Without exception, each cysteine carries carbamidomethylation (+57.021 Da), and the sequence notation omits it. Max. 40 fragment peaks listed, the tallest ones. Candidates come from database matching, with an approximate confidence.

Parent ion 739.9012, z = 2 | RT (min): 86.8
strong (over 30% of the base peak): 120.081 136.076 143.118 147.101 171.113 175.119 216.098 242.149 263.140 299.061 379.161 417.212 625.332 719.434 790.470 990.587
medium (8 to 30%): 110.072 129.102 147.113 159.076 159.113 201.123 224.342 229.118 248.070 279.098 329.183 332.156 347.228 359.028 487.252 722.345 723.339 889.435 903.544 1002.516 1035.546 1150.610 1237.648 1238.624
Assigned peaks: 147.11 (y(1) +K); 347.23 (y(3) +TV); 719.43 (y(7)); 790.47 (y(8) +A); 903.54 (y(9) +L); 990.59 (y(10) +S); 1150.61 (y(11) +C); 1237.65 (y(12) +S); 171.11 (b(2) +GL); 242.15 (b(3) +A); 329.18 (b(4) +S); 129.10 (y(1)-H2O); 143.12 (a(2))
Candidate: GLASCSLAGTTLTVK
Posterior probability: 99%
Alternatives: none
Formula: C62H111N17O22S
Mass error: +4.6 ppm
Share of listed intensity explained: 40%

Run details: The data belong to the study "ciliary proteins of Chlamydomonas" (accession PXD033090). The biological material was derived from Chlamydomonas reinhardtii. Sample conditions: strain: 21gr (CC-1690, mt+); genotype: wild type; material: cilia. The sample was digested using trypsin. Fragment spectra were generated by HCD and measured on Q Exactive HF.